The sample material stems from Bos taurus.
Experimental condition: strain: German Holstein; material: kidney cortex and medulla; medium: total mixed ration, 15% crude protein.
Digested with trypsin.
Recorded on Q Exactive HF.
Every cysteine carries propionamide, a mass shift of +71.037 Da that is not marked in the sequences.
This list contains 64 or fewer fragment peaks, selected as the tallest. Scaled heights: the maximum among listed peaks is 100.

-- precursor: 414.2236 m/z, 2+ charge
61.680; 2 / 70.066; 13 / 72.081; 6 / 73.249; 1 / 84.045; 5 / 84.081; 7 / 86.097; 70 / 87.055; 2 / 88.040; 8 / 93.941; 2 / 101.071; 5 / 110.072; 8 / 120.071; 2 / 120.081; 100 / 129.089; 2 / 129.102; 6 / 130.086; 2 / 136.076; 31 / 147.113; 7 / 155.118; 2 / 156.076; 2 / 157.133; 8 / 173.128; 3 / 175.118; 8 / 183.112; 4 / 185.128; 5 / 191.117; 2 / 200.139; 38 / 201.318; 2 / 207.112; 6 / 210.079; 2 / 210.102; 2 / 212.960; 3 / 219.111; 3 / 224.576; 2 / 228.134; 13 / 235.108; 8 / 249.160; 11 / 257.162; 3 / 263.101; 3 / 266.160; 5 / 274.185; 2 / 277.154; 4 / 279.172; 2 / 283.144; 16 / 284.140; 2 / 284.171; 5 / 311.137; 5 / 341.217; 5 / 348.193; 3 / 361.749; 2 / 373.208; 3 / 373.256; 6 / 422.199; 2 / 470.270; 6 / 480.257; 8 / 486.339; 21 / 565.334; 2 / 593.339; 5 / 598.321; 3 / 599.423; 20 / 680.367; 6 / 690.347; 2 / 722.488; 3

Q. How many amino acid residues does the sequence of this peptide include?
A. Residue count: 7.

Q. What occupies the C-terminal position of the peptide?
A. Arginine, i.e. R.

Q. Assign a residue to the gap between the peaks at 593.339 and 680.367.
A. Gap of 87.028 observed, consistent with residue mass 87.032 for serine (S).

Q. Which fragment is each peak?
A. 175.118 is y1+ +R, 480.257 is y4+ +SFA, 593.339 is y5+ +I, 680.367 is y6+ +S, 235.108 is b2+ +FS, 348.193 is b3+ +I, 207.112 is a2+, 86.097 is imm. L/I, 120.081 is imm. F

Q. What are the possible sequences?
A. FSISFAR [85%]
Looks chimeric with: NLILVVR/2 at m/z 413.78, with 228.134 is b2+, 274.185 is y2+, 341.217 is b3+, 373.256 is y3+, 486.339 is y4+, 599.423 is y5+